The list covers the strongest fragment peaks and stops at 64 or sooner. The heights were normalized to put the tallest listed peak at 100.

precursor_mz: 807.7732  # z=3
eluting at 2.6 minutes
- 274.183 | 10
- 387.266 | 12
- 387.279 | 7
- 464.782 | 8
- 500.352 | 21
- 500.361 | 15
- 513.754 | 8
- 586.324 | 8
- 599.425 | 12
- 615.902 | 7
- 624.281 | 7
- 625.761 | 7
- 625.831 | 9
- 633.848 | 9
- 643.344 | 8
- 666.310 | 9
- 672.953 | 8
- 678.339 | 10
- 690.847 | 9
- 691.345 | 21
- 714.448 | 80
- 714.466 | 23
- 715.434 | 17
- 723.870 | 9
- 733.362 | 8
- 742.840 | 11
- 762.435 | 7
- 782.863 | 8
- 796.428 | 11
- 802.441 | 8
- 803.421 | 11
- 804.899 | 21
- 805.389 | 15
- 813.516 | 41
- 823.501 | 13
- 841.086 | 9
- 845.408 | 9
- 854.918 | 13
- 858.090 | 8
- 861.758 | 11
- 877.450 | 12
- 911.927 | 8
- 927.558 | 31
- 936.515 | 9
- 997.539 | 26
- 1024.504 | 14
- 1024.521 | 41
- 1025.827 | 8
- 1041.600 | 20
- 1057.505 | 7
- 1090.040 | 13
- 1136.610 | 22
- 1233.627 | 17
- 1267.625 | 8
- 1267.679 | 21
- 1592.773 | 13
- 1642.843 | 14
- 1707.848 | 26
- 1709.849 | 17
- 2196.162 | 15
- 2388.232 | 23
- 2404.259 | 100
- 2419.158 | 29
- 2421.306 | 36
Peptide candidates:
- VAQNHVIDFINENNVDVLLVR (confident, 99%)
Theoretical neutral mass: 2420.2812 Da
Bond coverage: 12 of 20
Order not fixed by the main ion series: V1-H5, V6-I7, I10-E12, V20-R21
Explained peaks:
- 274.183 | 10 y2
- 387.266 | 12 y3
- 387.279 | 7 ?
- 464.782 | 8 ?
- 500.352 | 21 y4
- 500.361 | 15 ?
- 513.754 | 8 ?
- 586.324 | 8 ?
- 599.425 | 12 y5
- 615.902 | 7 ?
- 624.281 | 7 ?
- 625.761 | 7 ?
- 625.831 | 9 ?
- 633.848 | 9 y11-H2O++
- 643.344 | 8 ?
- 666.310 | 9 ?
- 672.953 | 8 ?
- 678.339 | 10 ?
- 690.847 | 9 b12++
- 691.345 | 21 ?
- 714.448 | 80 y6
- 714.466 | 23 ?
- 715.434 | 17 ?
- 723.870 | 9 ?
- 733.362 | 8 ?
- 742.840 | 11 ?
- 762.435 | 7 b7
- 782.863 | 8 ?
- 796.428 | 11 ?
- 802.441 | 8 ?
- 803.421 | 11 ?
- 804.899 | 21 b14++
- 805.389 | 15 ?
- 813.516 | 41 y7
- 823.501 | 13 ?
- 841.086 | 9 ?
- 845.408 | 9 b15-H2O++
- 854.918 | 13 ?
- 858.090 | 8 ?
- 861.758 | 11 ?
- 877.450 | 12 b8
- 911.927 | 8 b16++
- 927.558 | 31 y8
- 936.515 | 9 y16++
- 997.539 | 26 ?
- 1024.504 | 14 ?
- 1024.521 | 41 b9
- 1025.827 | 8 ?
- 1041.600 | 20 y9
- 1057.505 | 7 ?
- 1090.040 | 13 ?
- 1136.610 | 22 ?
- 1233.627 | 17 b11-H2O
- 1267.625 | 8 ?
- 1267.679 | 21 y11-NH3
- 1592.773 | 13 ?
- 1642.843 | 14 y14-NH3
- 1707.848 | 26 b15
- 1709.849 | 17 ?
- 2196.162 | 15 ?
- 2388.232 | 23 ?
- 2404.259 | 100 ?
- 2419.158 | 29 ?
- 2421.306 | 36 ?

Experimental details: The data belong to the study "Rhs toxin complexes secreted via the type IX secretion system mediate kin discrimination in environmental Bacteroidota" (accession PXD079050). The sample was obtained from Chryseobacterium nematophagum. Conditions of this sample: material: culture supernatant (secreted proteins); time: overnight culture; extract: TCA precipitation. The protein sample was treated with trypsin for digestion. The instrument was timsTOF HT.